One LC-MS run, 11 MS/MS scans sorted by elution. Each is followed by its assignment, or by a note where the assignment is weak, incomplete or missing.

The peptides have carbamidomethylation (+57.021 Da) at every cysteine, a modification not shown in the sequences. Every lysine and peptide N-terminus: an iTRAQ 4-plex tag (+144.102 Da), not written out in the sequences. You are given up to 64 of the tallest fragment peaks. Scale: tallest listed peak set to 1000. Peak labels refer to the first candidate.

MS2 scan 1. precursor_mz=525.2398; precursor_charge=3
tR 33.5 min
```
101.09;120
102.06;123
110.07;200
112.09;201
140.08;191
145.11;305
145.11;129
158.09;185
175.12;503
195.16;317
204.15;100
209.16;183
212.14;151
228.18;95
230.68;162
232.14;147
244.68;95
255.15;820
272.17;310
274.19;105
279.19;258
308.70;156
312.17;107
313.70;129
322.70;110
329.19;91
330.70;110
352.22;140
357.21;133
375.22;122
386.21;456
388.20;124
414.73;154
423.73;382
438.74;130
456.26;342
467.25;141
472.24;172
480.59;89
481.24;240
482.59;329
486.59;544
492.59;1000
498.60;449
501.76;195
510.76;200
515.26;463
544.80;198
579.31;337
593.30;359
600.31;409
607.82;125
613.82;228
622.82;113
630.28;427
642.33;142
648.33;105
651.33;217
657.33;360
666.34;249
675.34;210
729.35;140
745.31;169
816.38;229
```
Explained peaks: 175.12: y1 +R, 272.17: y2 +P, 329.19: y3 +G, 386.21: y4 +G, 515.26: y5 +E, 630.28: y6 +D, 745.31: y7 +D, 209.16: b1++ +K, 244.68: b2++ +A, 158.09: y1-NH3, 255.15: y2-NH3, 312.17: y3-NH3, 279.19: b3-H3PO4++, 322.70: b4-H3PO4++, 423.73: b6-H3PO4++, 481.24: b7-H3PO4++, 102.06: imm(E), 112.09: imm(R-NH3), 145.11: whole tag
Assignment: KAS[+79.9663]SSDDEGGPR
Certainty: good
Lower-ranked matches: KASS[+79.9663]SDDEGGPR - speculative
The peaks do not settle the modification site.
Theoretical neutral mass: 1572.7025 Da

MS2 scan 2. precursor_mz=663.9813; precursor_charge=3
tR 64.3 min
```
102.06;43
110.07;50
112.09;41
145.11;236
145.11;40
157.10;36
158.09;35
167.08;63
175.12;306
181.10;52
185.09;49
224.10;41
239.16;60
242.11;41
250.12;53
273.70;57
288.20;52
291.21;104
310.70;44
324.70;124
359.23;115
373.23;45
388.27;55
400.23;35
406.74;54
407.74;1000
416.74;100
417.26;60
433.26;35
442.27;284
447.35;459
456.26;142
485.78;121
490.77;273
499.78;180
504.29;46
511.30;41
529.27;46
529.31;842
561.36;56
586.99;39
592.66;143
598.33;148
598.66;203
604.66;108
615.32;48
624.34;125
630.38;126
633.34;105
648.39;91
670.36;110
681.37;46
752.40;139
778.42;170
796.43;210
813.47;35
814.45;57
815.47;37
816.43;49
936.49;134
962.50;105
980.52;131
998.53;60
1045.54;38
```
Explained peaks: 175.12: y1 +R, 288.20: y2 +L, 529.31: y5 +PGS, 561.36: b3 +SGK, 648.39: b4 +S, 324.70: b4++, 373.23: b5++ +P, 158.09: y1-NH3, 511.30: y5-H2O, 598.33: y6-H3PO4, 796.43: y8-H3PO4, 980.52: y10-H3PO4, 630.38: b4-H2O, 407.74: b6-H3PO4++, 456.26: b7-H3PO4++, 499.78: b8-H3PO4++, 157.10: internal-SP-CO, 167.08: internal-SP-H2O, 185.09: internal-SP, 224.10: internal-PGS-H2O, 242.11: internal-PGS, 417.26: internal-GKS, 112.09: imm(R-NH3), 145.11: whole tag
Assignment: SGKSPS[+79.9663]PSPTS[+79.9663]PGSLR
Certainty: firm
Lower-ranked matches: none
Theoretical neutral mass: 1988.9213 Da

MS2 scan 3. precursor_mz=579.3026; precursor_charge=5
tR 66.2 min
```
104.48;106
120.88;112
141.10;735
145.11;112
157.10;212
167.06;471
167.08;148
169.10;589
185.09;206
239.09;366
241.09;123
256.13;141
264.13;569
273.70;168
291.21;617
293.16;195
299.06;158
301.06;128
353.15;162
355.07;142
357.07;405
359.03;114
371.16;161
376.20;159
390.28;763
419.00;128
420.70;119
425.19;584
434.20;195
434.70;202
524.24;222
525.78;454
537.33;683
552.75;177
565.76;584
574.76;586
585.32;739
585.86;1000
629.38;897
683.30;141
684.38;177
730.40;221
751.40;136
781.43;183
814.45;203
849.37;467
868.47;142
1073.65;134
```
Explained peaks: 291.21: y1 +K, 390.28: y2 +V, 1073.65: y7, 537.33: y7++, 585.86: y8++ +P, 629.38: y9++ +S, 730.40: y11++ +SD, 814.45: y13++ +PA, 683.30: b4, 434.20: b6++ +PS, 585.32: b4-H3PO4, 293.16: b4-H3PO4++, 849.37: b6-H2O, 425.19: b6-H2O++, 524.24: b8-H2O++, 574.76: b9-H2O++, 141.10: internal-PA-CO, 157.10: internal-PS-CO, 167.08: internal-PS-H2O, 169.10: internal-PA, 185.09: internal-PS, 256.13: internal-PAS, 371.16: internal-PASD, 684.38: internal-PAKQD, 781.43: internal-PPAKQD, 145.11: whole tag, 434.70: b6++ iso1
Assignment: RS[+79.9663]SQPSPTTVPASDSPPAKQDVK
Certainty: tentative
Lower-ranked matches: RSS[+79.9663]QPSPTTVPASDSPPAKQDVK - tentative
The peaks do not settle the modification site.

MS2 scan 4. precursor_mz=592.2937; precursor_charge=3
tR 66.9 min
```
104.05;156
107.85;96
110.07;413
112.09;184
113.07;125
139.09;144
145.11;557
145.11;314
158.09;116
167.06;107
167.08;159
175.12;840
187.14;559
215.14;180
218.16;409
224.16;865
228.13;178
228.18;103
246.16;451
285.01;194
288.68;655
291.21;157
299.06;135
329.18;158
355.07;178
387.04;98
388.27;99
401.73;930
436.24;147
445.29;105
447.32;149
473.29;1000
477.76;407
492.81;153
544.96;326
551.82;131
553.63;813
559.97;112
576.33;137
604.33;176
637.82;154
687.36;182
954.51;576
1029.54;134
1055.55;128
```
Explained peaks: 175.12: y1 +R, 447.32: y2 +K, 224.16: y2++, 288.68: y3++ +E, 401.73: y5++ +PE, 246.16: b1 +T, 473.29: b3 +LN, 604.33: b4 +M, 158.09: y1-NH3, 436.24: y6-H3PO4++, 687.36: b5-H2O, 218.16: a1, 445.29: a3, 576.33: a4, 228.13: internal-LN, 104.05: imm(M), 112.09: imm(R-NH3), 145.11: whole tag
Assignment: TLNMTTS[+79.9663]PEEKR
Certainty: good
Lower-ranked matches: none
Theoretical neutral mass: 1773.8576 Da

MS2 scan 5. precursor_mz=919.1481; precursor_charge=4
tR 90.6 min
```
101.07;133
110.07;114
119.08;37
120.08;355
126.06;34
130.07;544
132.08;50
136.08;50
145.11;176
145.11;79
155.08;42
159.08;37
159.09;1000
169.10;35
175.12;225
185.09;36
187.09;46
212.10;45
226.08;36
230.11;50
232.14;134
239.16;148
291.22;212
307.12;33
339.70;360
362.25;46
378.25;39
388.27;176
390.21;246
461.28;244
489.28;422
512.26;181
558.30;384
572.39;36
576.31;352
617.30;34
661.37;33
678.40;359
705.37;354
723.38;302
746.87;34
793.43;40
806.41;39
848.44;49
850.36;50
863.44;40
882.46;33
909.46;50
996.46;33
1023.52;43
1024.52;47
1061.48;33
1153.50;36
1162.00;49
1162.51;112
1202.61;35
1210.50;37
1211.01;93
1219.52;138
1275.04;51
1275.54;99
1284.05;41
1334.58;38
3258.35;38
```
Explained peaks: 175.12: y1 +R, 678.40: y5, 339.70: y5++, 793.43: y6 +D, 1023.52: y8 +TE, 512.26: y8++, 1211.01: y19++, 232.14: b1 +S, 390.21: b3 +TG, 489.28: b4 +V, 576.31: b5 +S, 723.38: b6 +F, 909.46: b7 +W, 661.37: y5-NH3, 996.46: y16-H3PO4++, 1162.00: y19-H3PO4++, 558.30: b5-H2O, 705.37: b6-H2O, 461.28: a4, 159.08: internal-TG, 212.10: internal-TQ-H2O, 230.11: internal-TQ, 101.07: imm(Q), 120.08: imm(F), 159.09: imm(W), 145.11: whole tag, 1024.52: y8 iso1, 1162.51: y19-H3PO4++ iso1
Assignment: STGVSFWTQDSDENEQERQS[+79.9663]DTEDGSSKR
Certainty: fair
Lower-ranked matches: STGVSFWTQDS[+79.9663]DENEQERQSDTEDGSSKR - speculative
The peaks do not settle the modification site.

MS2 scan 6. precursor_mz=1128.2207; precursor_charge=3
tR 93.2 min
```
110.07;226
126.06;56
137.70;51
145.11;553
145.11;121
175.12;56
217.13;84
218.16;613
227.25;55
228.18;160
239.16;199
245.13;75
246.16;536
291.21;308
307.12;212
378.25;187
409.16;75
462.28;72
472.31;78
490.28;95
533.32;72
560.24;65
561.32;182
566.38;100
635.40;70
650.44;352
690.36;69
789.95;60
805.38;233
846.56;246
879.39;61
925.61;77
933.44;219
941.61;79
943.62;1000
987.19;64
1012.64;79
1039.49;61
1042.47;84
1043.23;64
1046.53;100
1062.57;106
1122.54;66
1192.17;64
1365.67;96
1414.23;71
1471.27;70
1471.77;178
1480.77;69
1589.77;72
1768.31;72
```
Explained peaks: 291.21: y1 +K, 378.25: y2 +S, 650.44: y3 +K, 846.56: y5 +PV, 943.62: y6 +P, 472.31: y6++, 246.16: b1 +T, 490.28: b3 +PF, 561.32: b4 +A, 690.36: b5 +E, 805.38: b6 +D, 933.44: b7 +Q, 1046.53: b8 +L, 925.61: y6-H2O, 1012.64: y7-H3PO4, 218.16: a1, 462.28: a3, 533.32: a4, 1122.54: parent-NH3+++, 217.13: internal-PF-CO, 245.13: internal-PF, 560.24: internal-PFAED, 566.38: internal-PPVK, 110.07: imm(H), 145.11: whole tag
Assignment: TPFAEDQLHTVPERS[+79.9663]PENS[+79.9663]PPVKSK
Certainty: tentative
Lower-ranked matches: TPFAEDQLHT[+79.9663]VPERSPENS[+79.9663]PPVKSK - tentative
The peaks do not settle the modification site.

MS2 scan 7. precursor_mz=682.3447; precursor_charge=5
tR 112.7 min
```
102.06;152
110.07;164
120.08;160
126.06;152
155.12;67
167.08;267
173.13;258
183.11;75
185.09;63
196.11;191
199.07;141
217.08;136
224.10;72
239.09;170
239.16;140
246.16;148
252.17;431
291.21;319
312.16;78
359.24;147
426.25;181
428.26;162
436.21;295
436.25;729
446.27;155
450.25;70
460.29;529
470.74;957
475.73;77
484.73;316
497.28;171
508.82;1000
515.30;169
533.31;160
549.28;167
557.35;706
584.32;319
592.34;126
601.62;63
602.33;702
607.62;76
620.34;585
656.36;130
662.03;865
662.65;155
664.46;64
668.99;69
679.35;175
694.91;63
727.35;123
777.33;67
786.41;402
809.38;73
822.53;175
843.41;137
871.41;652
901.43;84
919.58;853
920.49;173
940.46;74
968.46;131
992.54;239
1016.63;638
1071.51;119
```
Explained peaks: 291.21: y1 +K, 664.46: y3 +TK, 822.53: y5 +SA, 919.58: y6 +P, 460.29: y6++, 1016.63: y7 +P, 508.82: y7++, 557.35: y8++ +P, 246.16: b1 +T, 359.24: b2 +I, 446.27: b3 +S, 533.31: b4 +S, 620.34: b5 +S, 992.54: y17-H3PO4++, 428.26: b3-H2O, 515.30: b4-H2O, 602.33: b5-H2O, 786.41: b7-H3PO4, 592.34: a5, 167.08: internal-SP-H2O, 185.09: internal-SP, 199.07: internal-ES-H2O, 217.08: internal-ES, 102.06: imm(E), 120.08: imm(F)
Assignment: TISSSPS[+79.9663]IESLPGGREFTGS[+79.9663]PPPSATKK
Certainty: tentative
Lower-ranked matches: TISSSPS[+79.9663]IESLPGGREFT[+79.9663]GSPPPSATKK - speculative; TISSS[+79.9663]PSIESLPGGREFTGS[+79.9663]PPPSATKK - speculative
The peaks do not settle the modification site.

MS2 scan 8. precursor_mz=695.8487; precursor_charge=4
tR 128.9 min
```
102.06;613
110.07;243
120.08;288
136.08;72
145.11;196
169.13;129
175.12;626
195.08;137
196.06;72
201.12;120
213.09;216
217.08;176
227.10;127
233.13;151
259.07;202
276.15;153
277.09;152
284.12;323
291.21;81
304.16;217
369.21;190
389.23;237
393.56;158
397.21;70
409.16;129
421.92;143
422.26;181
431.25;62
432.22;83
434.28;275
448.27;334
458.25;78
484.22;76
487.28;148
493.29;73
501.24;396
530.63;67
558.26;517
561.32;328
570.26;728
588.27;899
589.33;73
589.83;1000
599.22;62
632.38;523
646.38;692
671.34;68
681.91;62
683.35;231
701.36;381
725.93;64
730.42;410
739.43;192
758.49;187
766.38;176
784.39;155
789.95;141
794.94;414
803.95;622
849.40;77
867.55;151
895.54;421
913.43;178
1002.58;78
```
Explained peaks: 175.12: y1 +R, 304.16: y2 +E, 432.22: y3 +Q, 599.22: y4 +S[+79.9663], 276.15: b1 +M, 389.23: b2 +L, 758.49: b4 +PK, 895.54: b5 +H, 448.27: b5++, 561.32: b7++ +PE, 589.83: b8++ +G, 393.56: b8+++, 646.38: b9++ +I, 431.25: b9+++, 739.43: b11++ +VS, 493.29: b11+++, 803.95: b12++ +E, 501.24: y4-H3PO4, 588.27: y5-H3PO4, 701.36: y6-H3PO4, 730.42: b11-H2O++, 794.94: b12-H2O++, 867.55: a5, 201.12: internal-LS, 217.08: internal-SE, 227.10: internal-PE, 259.07: internal-EM[+15.9949]-H2O, 277.09: internal-EM[+15.9949], 284.12: internal-PEG, 397.21: internal-PEGI, 102.06: imm(E), 110.07: imm(H), 145.11: whole tag
Assignment: MLPKHPEGIVSEVEM[+15.9949]LSS[+79.9663]QER
Certainty: firm
Lower-ranked matches: none
Theoretical neutral mass: 2779.3529 Da

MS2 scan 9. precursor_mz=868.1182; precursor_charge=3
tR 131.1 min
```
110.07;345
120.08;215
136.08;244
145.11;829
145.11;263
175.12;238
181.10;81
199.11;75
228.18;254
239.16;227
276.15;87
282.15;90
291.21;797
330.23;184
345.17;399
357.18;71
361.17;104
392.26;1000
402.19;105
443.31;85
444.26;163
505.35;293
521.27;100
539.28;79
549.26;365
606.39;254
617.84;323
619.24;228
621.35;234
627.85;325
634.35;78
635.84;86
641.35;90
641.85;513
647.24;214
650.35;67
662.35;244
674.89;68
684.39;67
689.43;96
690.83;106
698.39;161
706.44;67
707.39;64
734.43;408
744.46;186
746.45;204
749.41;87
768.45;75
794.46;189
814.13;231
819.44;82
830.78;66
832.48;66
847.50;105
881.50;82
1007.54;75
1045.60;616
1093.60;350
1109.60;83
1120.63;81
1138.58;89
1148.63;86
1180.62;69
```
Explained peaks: 291.21: y1 +K, 392.26: y2 +T, 505.35: y3 +I, 606.39: y4 +T, 1109.60: y9, 276.15: b1 +M, 647.24: b4 +S[+79.9663]GF, 690.83: b9++, 689.43: y5-CH4SO, 746.45: y6-CH4SO, 847.50: y7-CH4SO, 1045.60: y9-CH4SO, 345.17: b2-H3PO4, 402.19: b3-H3PO4, 549.26: b4-H3PO4, 662.35: b5-H3PO4, 641.85: b9-H3PO4++, 698.39: b10-H3PO4++, 619.24: a4, 357.18: internal-PTTG, 443.31: internal-GKL, 621.35: internal-YQGK, 120.08: imm(F), 136.08: imm(Y), 145.11: whole tag
Assignment: MS[+79.9663]GFIYQGKLPTTGM[+15.9949]TITK
Certainty: firm
Lower-ranked matches: none
Theoretical neutral mass: 2601.3313 Da

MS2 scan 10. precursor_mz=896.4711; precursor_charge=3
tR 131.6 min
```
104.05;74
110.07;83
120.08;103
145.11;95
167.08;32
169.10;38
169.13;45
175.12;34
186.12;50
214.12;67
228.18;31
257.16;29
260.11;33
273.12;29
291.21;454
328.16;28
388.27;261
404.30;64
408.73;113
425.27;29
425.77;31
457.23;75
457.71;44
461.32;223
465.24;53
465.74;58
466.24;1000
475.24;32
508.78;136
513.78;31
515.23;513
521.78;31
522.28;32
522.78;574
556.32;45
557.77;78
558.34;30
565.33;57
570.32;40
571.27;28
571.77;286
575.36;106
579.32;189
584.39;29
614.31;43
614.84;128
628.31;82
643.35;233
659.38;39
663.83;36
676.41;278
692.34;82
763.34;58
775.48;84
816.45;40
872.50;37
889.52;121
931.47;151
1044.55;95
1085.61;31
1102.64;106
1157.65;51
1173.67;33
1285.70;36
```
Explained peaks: 291.21: y1 +K, 404.30: y2 +I, 461.32: y3 +G, 575.36: y4 +N, 676.41: y5 +T, 775.48: y6 +V, 889.52: y7 +N, 1102.64: y10 +GGV, 1173.67: y11 +A, 457.71: b5++, 515.23: b6++ +D, 571.77: b7++ +L, 628.31: b8++ +L, 663.83: b9++ +A, 692.34: b10++ +G, 558.34: y4-NH3, 659.38: y5-NH3, 872.50: y7-NH3, 1085.61: y10-NH3, 816.45: b5-H3PO4, 408.73: b5-H3PO4++, 931.47: b6-H3PO4, 466.24: b6-H3PO4++, 1044.55: b7-H3PO4, 522.78: b7-H3PO4++, 1157.65: b8-H3PO4, 579.32: b8-H3PO4++, 614.84: b9-H3PO4++, 1285.70: b10-H3PO4, 643.35: b10-H3PO4++, 570.32: a2, 186.12: internal-VN-CO, 214.12: internal-VN, 260.11: internal-AGM, 273.12: internal-TNG, 328.16: internal-GGVN, 104.05: imm(M), 145.11: whole tag
Assignment: T[+79.9663]KSNDDLLAGMAGGVNVTNGIK
Certainty: fair
Lower-ranked matches: TKS[+79.9663]NDDLLAGMAGGVNVTNGIK - speculative
The peaks do not settle the modification site.

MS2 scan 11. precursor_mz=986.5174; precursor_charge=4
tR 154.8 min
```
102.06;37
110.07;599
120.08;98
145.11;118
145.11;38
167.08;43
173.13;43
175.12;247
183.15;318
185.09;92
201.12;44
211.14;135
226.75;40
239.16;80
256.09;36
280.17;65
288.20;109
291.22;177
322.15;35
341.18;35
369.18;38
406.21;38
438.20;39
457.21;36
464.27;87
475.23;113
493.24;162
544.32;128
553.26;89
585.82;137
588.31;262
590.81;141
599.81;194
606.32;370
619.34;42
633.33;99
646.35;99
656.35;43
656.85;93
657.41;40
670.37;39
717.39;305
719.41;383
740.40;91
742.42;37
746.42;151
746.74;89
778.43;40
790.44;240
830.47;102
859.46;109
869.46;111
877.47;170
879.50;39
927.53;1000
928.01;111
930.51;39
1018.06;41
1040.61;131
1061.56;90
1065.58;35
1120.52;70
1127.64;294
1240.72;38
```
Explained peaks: 175.12: y1 +R, 288.20: y2 +L, 646.35: y5 +TQE, 717.39: y6 +A, 830.47: y7 +I, 927.53: y8 +P, 464.27: y8++, 1040.61: y9 +L, 1127.64: y10 +S, 1240.72: y11 +I, 406.21: b3 +SSS, 493.24: b4 +S, 606.32: b5 +L, 719.41: b6 +L, 790.44: b7 +A, 877.47: b8 +S, 1061.56: b10 +PS, 599.81: b11++ +H, 656.35: b12++ +I, 928.01: b16++, 475.23: b4-H2O, 588.31: b5-H2O, 859.46: b8-H2O, 590.81: b11-H2O++, 1018.06: b18-H3PO4++, 167.08: internal-SP-H2O, 173.13: internal-SL-CO, 183.15: internal-LP-CO, 185.09: internal-SP, 201.12: internal-SL, 211.14: internal-LP, 322.15: internal-PSH, 544.32: internal-AAKE, 102.06: imm(E), 110.07: imm(H), 145.11: whole tag
Assignment: SSSSLLASPSHIAAKEPT[+79.9663]PSIASDISLPIATQELR
Certainty: fair
Lower-ranked matches: SSSSLLASPSHIAAKEPTPSIAS[+79.9663]DISLPIATQELR - speculative; SSSSLLASPSHIAAKEPTPS[+79.9663]IASDISLPIATQELR - speculative
The peaks do not settle the modification site.

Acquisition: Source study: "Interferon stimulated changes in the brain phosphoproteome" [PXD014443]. Sample species: Mus musculus. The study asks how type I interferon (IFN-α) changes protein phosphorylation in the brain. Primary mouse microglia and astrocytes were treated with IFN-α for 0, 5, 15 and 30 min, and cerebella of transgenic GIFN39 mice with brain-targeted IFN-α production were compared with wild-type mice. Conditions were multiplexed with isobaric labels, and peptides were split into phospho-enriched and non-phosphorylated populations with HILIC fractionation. Sample details: material: primary astrocytes; extract: singly phosphorylated peptides; fraction: 2. For digestion, trypsin was used. Mass spectrometer: Q Exactive.